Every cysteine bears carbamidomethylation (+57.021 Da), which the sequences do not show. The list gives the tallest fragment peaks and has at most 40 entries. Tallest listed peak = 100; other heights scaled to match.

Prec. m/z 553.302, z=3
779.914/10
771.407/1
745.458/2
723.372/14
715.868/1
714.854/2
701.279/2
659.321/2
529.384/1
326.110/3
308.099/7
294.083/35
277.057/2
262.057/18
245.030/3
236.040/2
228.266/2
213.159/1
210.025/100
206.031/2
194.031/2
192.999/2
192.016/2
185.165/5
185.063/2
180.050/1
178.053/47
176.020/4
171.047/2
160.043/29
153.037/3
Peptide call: VLGNREEDSEIRIK 90%
Mods: none
Molecular formula: C69H120N22O25
Calculated mass: 1656.8795 Da
Intensity explained: 12%
Cleavages seen: 4 of 13
What each peak is:
723.372 y12++
779.914 y13++
185.165 a2
745.458 y6
714.854 y12-NH3++
529.384 y4
771.407 y13-NH3++
213.159 b2

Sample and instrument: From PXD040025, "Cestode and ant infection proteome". This one is from Temnothorax nylanderi. Digestion was done with trypsin. The measurements used Q Exactive HF as the mass spectrometer and HCD for fragmentation.